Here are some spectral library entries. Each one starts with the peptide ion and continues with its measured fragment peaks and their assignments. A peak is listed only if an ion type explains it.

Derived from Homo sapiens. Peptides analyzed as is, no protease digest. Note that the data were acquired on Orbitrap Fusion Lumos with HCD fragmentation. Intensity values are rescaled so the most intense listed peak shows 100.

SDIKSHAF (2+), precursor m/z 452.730
110.07	16	imm. H
120.08	49	imm. F
166.09	59	y1
175.07	32	a2
203.07	47	b2
225.10	31	internal SH
237.12	34	y2
296.14	21	internal SHA
334.67	76	b6 2+
351.70	72	y6 2+
353.19	12	internal KSH
370.19	20	b7 2+
374.18	25	y3
409.21	17	y7 2+
424.23	30	internal KSHA
444.21	15	prec-NH3 2+
461.21	49	y4
466.28	16	internal IKSH
589.31	100	y5
640.34	25	a6
650.33	19	b6-H2O
668.34	46	b6
702.39	38	y6
739.37	10	b7
817.42	10	y7
Reliability: 99%

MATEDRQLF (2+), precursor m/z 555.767
120.08	15	imm. F
166.09	18	y1
175.09	43	a2
203.08	26	b2
279.17	4	y2
304.13	6	b3
407.68	6	b7-H2O 2+
416.69	4	b7 2+
464.22	4	b8-H2O 2+
481.24	7	y8-H2O 2+
546.76	5	prec-H2O 2+
563.33	10	y4
678.36	27	y5
704.30	5	b6
804.37	5	a7
807.40	29	y6
832.36	20	b7
890.43	4	y7-H2O
891.43	4	y7-NH3
908.45	100	y7
917.45	7	a8
945.45	10	b8
961.47	13	y8-H2O
979.49	53	y8
Reliability: 99%